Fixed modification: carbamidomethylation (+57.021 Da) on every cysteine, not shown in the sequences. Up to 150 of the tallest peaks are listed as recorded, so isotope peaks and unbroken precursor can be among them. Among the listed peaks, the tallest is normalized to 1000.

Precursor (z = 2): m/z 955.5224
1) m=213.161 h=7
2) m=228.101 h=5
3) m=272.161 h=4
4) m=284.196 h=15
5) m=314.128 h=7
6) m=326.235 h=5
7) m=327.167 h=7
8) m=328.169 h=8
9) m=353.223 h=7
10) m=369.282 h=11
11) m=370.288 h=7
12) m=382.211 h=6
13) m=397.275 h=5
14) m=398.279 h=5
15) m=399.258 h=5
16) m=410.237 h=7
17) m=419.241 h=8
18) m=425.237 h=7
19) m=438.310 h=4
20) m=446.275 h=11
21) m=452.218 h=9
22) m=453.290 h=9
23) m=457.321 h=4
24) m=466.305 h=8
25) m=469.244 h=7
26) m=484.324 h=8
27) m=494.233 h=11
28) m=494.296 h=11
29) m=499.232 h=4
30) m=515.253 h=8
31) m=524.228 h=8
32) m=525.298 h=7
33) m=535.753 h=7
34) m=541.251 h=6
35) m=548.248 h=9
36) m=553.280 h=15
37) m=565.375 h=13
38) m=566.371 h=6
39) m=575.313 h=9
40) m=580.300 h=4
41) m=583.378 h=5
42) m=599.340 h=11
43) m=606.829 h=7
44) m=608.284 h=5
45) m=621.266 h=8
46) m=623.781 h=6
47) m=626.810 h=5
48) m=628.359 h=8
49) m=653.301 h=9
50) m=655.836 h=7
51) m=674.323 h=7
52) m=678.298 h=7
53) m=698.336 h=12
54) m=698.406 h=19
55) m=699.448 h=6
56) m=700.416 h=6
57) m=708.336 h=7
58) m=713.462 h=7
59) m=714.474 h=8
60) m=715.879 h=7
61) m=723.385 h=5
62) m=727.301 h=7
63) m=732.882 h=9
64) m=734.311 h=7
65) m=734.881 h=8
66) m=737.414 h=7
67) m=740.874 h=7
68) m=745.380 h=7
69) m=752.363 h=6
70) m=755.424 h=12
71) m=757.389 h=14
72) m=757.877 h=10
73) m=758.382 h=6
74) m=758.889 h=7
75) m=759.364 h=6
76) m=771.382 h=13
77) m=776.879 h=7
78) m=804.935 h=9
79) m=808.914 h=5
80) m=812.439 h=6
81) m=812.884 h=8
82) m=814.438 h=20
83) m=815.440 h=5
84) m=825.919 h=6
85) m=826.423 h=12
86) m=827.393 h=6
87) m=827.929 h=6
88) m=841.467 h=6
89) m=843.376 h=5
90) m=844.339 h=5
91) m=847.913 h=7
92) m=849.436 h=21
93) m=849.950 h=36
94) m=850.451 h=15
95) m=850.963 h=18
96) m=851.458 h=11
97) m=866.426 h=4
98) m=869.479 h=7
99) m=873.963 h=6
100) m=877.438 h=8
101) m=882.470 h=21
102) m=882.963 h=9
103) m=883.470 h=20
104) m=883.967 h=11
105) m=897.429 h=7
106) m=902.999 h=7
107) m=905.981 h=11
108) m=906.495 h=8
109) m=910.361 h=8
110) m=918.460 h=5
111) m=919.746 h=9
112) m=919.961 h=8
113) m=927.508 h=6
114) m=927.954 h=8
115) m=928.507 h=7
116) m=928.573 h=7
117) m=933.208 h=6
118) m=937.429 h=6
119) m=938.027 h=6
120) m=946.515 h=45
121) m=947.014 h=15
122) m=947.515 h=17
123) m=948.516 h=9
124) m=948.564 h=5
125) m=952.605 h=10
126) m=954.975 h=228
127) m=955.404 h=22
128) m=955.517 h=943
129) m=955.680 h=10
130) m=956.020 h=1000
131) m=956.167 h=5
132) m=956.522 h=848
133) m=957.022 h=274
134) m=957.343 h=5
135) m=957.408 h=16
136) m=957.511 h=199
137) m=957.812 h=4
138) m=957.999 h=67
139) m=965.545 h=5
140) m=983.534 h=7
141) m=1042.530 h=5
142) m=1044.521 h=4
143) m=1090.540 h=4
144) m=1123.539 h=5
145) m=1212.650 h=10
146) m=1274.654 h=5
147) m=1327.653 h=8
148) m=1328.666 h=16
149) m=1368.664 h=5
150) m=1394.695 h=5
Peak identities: precursor^2+ isotope (956.020), precursor^2+ (955.517), precursor^2+ 2nd isotope (956.522), precursor^2+ 3rd isotope (957.022), precursor-H2O^2+ (946.515), b16^2+ (882.470), y15^2+ (849.436), b7 (698.406), precursor-H2O^2+ 2nd isotope (947.515), precursor-H2O^2+ isotope (947.014), b3 (284.196), y13^2+ (757.389), b6-H2O (565.375), b8 (755.424), a4 (369.282), y3 (446.275), y16^2+ (905.981), y10 (1212.650), b14^2+ (732.882), y14-H2O^2+ (804.935), y4 (575.313), b5-H2O (466.305), y11 (1327.653), b2 (213.161), y10^2+ (606.829), b8-H2O (737.414), b10 (983.534), b16-NH3^2+ (873.963), y7 (927.508), b15^2+ (825.919), y8 (1042.530), b4 (397.275), b6 (583.378), b10-H2O (965.545), internal ALS (272.161)
Peptide call: VIALSVDGLDSHKEWIK
Probability: 0.99
Other possibilities: none close
Modified residues: none
Chemical formula: C87H140N22O26
Matched intensity: 71%
Backbone bonds with an ion: 13 of 16
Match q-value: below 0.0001
Observed mass: 1909.030 Da

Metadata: The sample comes from Flavobacterium sp. F52. Sample details: strain: DSM2064 (UW101); material: whole cells; medium: minimal A medium with glucose. Enzymatic digestion was performed using trypsin. What were the spectra measured on? Orbitrap Fusion.